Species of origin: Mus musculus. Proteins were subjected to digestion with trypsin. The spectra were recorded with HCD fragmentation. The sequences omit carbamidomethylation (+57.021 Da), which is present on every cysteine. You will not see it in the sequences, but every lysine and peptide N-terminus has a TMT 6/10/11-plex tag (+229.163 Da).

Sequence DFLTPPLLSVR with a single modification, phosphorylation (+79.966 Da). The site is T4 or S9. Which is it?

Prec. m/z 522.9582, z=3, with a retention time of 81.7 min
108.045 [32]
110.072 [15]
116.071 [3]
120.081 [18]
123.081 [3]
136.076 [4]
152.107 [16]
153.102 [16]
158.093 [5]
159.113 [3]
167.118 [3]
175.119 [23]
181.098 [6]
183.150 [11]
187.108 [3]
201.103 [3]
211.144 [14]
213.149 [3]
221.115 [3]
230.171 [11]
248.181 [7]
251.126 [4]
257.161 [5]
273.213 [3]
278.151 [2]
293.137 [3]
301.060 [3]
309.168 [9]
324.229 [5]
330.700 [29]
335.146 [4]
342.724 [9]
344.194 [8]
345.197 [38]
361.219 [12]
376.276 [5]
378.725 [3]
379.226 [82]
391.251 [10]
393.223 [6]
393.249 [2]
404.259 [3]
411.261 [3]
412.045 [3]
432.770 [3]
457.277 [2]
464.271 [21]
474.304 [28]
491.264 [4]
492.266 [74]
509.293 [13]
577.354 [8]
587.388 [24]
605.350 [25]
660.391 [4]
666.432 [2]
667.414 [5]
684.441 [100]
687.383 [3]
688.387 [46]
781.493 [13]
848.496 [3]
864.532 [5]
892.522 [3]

The residue carrying it is T4: DFLT[Phospho]PPLLSVR. Localization to T4 is in line with y4 at 474.304, y5 at 587.388 and y6 at 684.441; localization to S9 is not.

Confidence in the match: 99%
Fragment ions: [(175.12, "y1"), (361.22, "y3"), (474.30, "y4"), (587.39, "y5"), (684.44, "y6"), (342.72, "y6++"), (781.49, "y7"), (391.25, "y7++"), (345.20, "b1"), (492.27, "b2"), (605.35, "b3"), (158.09, "y1-NH3"), (257.16, "y2-NH3"), (344.19, "y3-NH3"), (457.28, "y4-NH3"), (666.43, "y6-H2O"), (667.41, "y6-NH3"), (864.53, "y8-H3PO4"), (432.77, "y8-H3PO4++"), (688.39, "b4-H3PO4"), (464.27, "a2"), (577.35, "a3"), (159.11, "int(SV-CO)"), (183.15, "int(PL-CO)"), (187.11, "int(SV)"), (211.14, "int(PL)"), (324.23, "int(PLL)"), (411.26, "int(PLLS)"), (120.08, "immonium F"), (230.17, "tag ion")]